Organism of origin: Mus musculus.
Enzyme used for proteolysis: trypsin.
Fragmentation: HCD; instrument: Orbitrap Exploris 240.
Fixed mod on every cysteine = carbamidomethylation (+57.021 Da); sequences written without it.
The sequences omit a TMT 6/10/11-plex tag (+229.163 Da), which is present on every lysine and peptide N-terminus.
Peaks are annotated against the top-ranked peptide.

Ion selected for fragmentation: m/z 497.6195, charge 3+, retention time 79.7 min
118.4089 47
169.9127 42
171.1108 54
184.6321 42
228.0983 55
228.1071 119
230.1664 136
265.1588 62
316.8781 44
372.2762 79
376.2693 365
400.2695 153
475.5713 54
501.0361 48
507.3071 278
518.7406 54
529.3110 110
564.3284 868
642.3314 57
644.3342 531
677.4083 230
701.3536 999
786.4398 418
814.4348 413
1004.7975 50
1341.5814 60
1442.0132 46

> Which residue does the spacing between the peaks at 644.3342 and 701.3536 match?
Measured gap 57.0194 versus residue mass 57.0215: a match to glycine (G).

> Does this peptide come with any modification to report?
No reportable modification.

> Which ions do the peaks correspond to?
701.35  b5
564.33  y3
644.33  b4
786.44  a6
814.43  b6
376.27  y1
507.31  y2
677.41  y4
400.27  b2
230.17  intact tag
529.31  b3
372.28  a2
171.11  int. GL

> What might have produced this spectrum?
* GLEDGLLGMK [99%]

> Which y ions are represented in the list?
y1, y2, y3 and y4.